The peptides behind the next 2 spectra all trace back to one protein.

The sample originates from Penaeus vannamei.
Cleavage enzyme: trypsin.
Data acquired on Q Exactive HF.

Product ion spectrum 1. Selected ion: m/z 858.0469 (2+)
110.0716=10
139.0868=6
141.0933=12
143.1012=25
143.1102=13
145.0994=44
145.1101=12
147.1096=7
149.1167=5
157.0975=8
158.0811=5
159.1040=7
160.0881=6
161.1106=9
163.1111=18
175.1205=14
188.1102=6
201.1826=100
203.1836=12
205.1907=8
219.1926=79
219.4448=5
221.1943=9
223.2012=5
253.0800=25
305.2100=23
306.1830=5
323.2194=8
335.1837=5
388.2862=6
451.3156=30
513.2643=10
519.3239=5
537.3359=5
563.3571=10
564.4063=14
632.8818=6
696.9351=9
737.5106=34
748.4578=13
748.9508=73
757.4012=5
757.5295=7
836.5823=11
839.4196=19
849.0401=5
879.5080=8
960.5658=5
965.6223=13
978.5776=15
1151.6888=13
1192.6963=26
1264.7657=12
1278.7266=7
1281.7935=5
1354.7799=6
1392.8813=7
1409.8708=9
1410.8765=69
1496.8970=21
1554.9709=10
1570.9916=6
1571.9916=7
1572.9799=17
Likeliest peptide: [iTRAQ8plex]-K[iTRAQ8plex]VEGELK[iTRAQ8plex]
ID confidence: 90%
Next best: none
Matched peaks:
305.2100 cleaved tag
451.3156 y1
564.4063 y2
632.8818 b6(2+)
737.5106 b1
836.5823 b2
849.0401 precursor-18(2+)
879.5080 y5
960.5658 y6-18
965.6223 b3
978.5776 y6
1151.6888 b5
1264.7657 b6

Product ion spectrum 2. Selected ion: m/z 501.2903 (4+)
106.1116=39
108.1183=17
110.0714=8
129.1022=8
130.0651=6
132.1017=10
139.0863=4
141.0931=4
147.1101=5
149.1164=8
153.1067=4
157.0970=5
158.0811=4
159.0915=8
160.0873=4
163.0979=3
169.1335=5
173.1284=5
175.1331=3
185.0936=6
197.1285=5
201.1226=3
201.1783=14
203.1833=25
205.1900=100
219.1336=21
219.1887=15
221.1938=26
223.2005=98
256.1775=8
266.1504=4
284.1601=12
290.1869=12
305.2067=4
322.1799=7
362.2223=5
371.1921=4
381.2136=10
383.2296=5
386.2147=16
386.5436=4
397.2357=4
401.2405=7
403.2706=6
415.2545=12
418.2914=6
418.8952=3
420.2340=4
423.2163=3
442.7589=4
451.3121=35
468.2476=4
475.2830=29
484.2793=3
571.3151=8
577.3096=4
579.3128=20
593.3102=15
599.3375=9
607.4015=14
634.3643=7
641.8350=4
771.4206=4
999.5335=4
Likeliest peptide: [iTRAQ8plex]-DTIHIDWPLGVK[iTRAQ8plex]
ID confidence: 90%
Next best: none
Matched peaks:
110.0714 Imm-H
159.0915 Imm-W
305.2067 cleaved tag
386.2147 b4(2+)
420.2340 b1
442.7589 b5(2+)
451.3121 y1
593.3102 b7(2+)
607.4015 y3
634.3643 b3
641.8350 b8(2+)
771.4206 b4
999.5335 b6

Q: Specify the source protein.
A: chitin synthase (C7M84_016262, A0A423SNI8).

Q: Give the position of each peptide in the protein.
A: KVEGELK (1200-1206), DTIHIDWPLGVK (1235-1246).

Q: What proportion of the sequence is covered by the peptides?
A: 1%, that is 19 of 1400 residues.